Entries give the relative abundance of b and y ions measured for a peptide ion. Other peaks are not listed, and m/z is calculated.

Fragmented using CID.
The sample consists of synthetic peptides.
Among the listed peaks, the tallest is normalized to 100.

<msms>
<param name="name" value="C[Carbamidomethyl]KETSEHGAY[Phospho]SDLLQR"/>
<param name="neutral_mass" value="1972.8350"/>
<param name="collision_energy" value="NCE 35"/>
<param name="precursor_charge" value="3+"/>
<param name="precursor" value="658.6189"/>
<mass_to_charge>260.115 265.176 289.133 303.178 303.631 322.690 366.206 368.153 416.262 418.175 436.682 465.193 487.721 500.711 519.223 523.239 529.346 551.750 606.255 620.280 622.226 644.373 684.801 723.256 728.317 731.405 735.298 778.841 779.798 836.340 843.362 872.357 900.369 907.409 929.378 974.434 1000.415 1045.471 1102.493 1239.552</mass_to_charge>
<abundance>2 1 9 15 2 1 1 4 25 19 18 25 12 25 8 9 65 42 9 100 46 31 6 31 25 35 15 85 16 16 60 24 14 11 4 41 2 18 49 3</abundance>
<ion>"b4(2+)" "y4(2+)" "b2" "y2" "b5(2+)" "y5(2+)" "y6(2+)" "b6(2+)" "y3" "b3" "b7(2+)" "b8(2+)" "y7(2+)" "b9(2+)" "b4" "y8(2+)" "y4" "y9(2+)" "b5" "y10(2+)" "b10(2+)" "y5" "y11(2+)" "b12(2+)" "y12(2+)" "y6" "b6" "y13(2+)" "b13(2+)" "b14(2+)" "y14(2+)" "b7" "b15(2+)" "y15(2+)" "b8" "y7" "b9" "y8" "y9" "y10"</ion>
</msms>

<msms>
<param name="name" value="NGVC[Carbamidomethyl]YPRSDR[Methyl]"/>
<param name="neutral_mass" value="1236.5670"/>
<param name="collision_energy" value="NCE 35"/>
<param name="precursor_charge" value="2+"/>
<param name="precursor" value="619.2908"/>
<mass_to_charge>189.135 271.140 322.677 391.194 404.209 424.198 431.171 467.714 484.224 525.227 533.759 547.295 562.269 594.234 644.347 691.287 807.411 847.388 934.420 967.441 1049.447 1066.510</mass_to_charge>
<abundance>24 13 2 6 8 2 7 2 29 4 15 2 13 5 4 1 6 5 2 3 100 3</abundance>
<ion>"y1" "b3" "y5(2+)" "y3" "y6(2+)" "b7(2+)" "b4" "b8(2+)" "y7(2+)" "b9(2+)" "y8(2+)" "y4" "y9(2+)" "b5" "y5" "b6" "y6" "b7" "b8" "y7" "b9" "y8"</ion>
</msms>

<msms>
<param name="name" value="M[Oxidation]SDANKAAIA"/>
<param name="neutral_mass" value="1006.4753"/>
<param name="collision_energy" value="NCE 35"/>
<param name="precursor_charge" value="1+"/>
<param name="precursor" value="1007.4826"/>
<mass_to_charge>421.139 473.308 535.182 587.351 658.388 663.277 734.314 773.415 805.351 860.447 918.435</mass_to_charge>
<abundance>2 2 9 3 5 8 15 2 29 12 100</abundance>
<ion>"b4" "y5" "b5" "y6" "y7" "b6" "b7" "y8" "b8" "y9" "b9"</ion>
</msms>

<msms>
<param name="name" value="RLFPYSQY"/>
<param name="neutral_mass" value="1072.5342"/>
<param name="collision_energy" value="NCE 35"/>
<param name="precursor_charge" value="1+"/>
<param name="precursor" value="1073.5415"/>
<mass_to_charge>397.172 417.261 514.314 560.235 657.288 677.377 764.409 804.356 892.468 917.440</mass_to_charge>
<abundance>3 9 2 4 30 8 14 17 100 2</abundance>
<ion>"y3" "b3" "b4" "y4" "y5" "b5" "b6" "y6" "b7" "y7"</ion>
</msms>

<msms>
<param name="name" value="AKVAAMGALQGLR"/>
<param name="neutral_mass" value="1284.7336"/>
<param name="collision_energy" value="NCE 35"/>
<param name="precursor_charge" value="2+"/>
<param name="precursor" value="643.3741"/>
<mass_to_charge>200.139 288.203 299.208 345.224 370.245 423.237 441.282 458.755 473.283 494.274 499.776 543.808 556.318 572.323 586.367 607.856 629.344 657.404 700.381 714.426 813.465 845.466 916.503 941.524 987.540 998.545 1086.609 1111.629</mass_to_charge>
<abundance>8 3 16 21 19 3 17 3 22 3 2 3 2 48 32 8 11 14 16 100 21 73 52 19 75 3 65 14</abundance>
<ion>"b2" "y2" "b3" "y3" "b4" "y8(2+)" "b5" "y9(2+)" "y4" "y10(2+)" "b11(2+)" "y11(2+)" "b12(2+)" "b6" "y5" "y12(2+)" "b7" "y6" "b8" "y7" "b9" "y8" "y9" "b10" "y10" "b11" "y11" "b12"</ion>
</msms>

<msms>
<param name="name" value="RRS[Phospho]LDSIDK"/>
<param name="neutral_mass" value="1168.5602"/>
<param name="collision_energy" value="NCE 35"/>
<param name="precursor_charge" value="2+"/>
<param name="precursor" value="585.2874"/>
<mass_to_charge>262.140 313.210 354.663 375.224 398.179 429.186 454.721 462.256 480.208 507.237 512.235 577.283 593.292 690.367 708.319 795.351 857.365 908.435 1023.462</mass_to_charge>
<abundance>5 5 5 2 2 2 4 37 2 5 100 18 2 3 30 2 4 8 19</abundance>
<ion>"y2" "b2" "b5(2+)" "y3" "b6(2+)" "y7(2+)" "b7(2+)" "y4" "b3" "y8(2+)" "b8(2+)" "y5" "b4" "y6" "b5" "b6" "y7" "b7" "b8"</ion>
</msms>

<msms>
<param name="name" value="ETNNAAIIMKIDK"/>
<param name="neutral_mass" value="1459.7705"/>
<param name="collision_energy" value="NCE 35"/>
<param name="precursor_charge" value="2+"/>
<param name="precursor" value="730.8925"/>
<mass_to_charge>231.098 262.140 345.140 374.225 375.224 430.767 459.183 466.286 501.804 503.319 530.221 543.784 558.826 600.326 601.258 615.847 634.359 657.840 666.371 714.342 747.443 827.426 860.527 931.565 958.466 1002.602 1086.561 1116.645 1199.645 1230.688 1314.672</mass_to_charge>
<abundance>6 30 21 7 53 4 9 4 5 6 6 6 10 100 30 83 6 18 37 30 5 24 5 2 3 7 26 36 31 14 33</abundance>
<ion>"b2" "y2" "b3" "y6(2+)" "y3" "y7(2+)" "b4" "y8(2+)" "y9(2+)" "y4" "b5" "b10(2+)" "y10(2+)" "b11(2+)" "b6" "y11(2+)" "y5" "b12(2+)" "y12(2+)" "b7" "y6" "b8" "y7" "y8" "b9" "y9" "b10" "y10" "b11" "y11" "b12"</ion>
</msms>

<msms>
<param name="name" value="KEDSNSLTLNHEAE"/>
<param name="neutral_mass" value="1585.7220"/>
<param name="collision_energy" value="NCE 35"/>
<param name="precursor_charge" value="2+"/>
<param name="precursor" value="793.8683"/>
<mass_to_charge>258.145 373.172 387.685 407.190 485.199 564.270 574.247 599.242 620.302 661.279 665.299 684.823 712.326 720.342 729.821 774.363 813.374 875.411 926.458 988.495 1013.490 1102.537 1127.533 1214.565 1239.596 1329.592 1458.634</mass_to_charge>
<abundance>2 7 1 1 8 1 4 16 22 5 4 63 21 100 16 18 17 12 6 16 8 13 4 9 6 6 8</abundance>
<ion>"b2" "b3" "b7(2+)" "y7(2+)" "y4" "y10(2+)" "b5" "y5" "b11(2+)" "b6" "y12(2+)" "b12(2+)" "y6" "b13(2+)" "y13(2+)" "b7" "y7" "b8" "y8" "b9" "y9" "b10" "y10" "y11" "b11" "y12" "y13"</ion>
</msms>

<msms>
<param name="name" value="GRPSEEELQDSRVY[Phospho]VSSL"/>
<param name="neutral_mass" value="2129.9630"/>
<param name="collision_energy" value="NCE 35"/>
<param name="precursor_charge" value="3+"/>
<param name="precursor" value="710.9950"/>
<mass_to_charge>219.134 306.166 405.234 449.717 513.746 527.257 571.260 614.776 617.279 648.264 656.300 673.821 692.826 742.360 747.332 785.342 863.875 913.409 956.925 959.427 1000.441 1141.512</mass_to_charge>
<abundance>5 12 7 1 3 1 4 3 6 6 4 9 22 25 2 1 80 100 25 2 42 1</abundance>
<ion>"y2" "y3" "y4" "b8(2+)" "b9(2+)" "b5" "b10(2+)" "b11(2+)" "y10(2+)" "y5" "b6" "y11(2+)" "b12(2+)" "b13(2+)" "y6" "b7" "b14(2+)" "b15(2+)" "b16(2+)" "y16(2+)" "b17(2+)" "b10"</ion>
</msms>